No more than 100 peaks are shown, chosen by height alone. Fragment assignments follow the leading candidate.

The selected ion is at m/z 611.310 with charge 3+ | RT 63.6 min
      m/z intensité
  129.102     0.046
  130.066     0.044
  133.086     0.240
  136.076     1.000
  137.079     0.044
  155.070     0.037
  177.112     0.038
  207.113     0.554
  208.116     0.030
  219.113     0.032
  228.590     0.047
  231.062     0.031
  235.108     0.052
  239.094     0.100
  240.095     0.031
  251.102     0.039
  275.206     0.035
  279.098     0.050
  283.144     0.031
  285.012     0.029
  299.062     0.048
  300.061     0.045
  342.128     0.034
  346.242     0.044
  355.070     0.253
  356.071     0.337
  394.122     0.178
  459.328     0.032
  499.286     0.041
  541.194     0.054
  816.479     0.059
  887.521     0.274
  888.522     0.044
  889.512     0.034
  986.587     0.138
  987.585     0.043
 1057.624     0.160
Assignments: y2 +KK at 275.206, y3 +A at 346.242, y4 +I at 459.328, y7 +EDL at 816.479, y8 +A at 887.521, y9 +V at 986.587, y10 +A at 1057.624, b2 +AY at 235.108, y1-H2O at 129.102, a2 at 207.113, internal-FA at 219.113, internal-DD at 231.062, internal-YD-CO at 251.102, internal-YD at 279.098, internal-YDD at 394.122, internal-DDYF at 541.194, Imm-Y at 136.076, Imm-Y 13C at 137.079, a2 13C at 208.116, y8 13C at 888.522, y9 13C at 987.585
Best match: AYDDYFAVAEDLIAKK
Probability: 99%
Theoretical neutral mass: 1830.9040 Da
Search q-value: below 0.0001
Protein match: Prolyl endopeptidase family (CCNA_03801, A0A0H3CCK4)
Neutral mass: 1830.908 Da

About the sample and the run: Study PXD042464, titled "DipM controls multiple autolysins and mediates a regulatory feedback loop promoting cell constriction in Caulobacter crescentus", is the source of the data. This one is from Caulobacter vibrioides. Conditions of this sample: strain: NA1000 derivative; material: cells; extract: anti-FLAG co-immunoprecipitation after formaldehyde crosslinking. Protein digestion was performed with trypsin. Fragment spectra were generated by HCD and measured on Q Exactive Plus.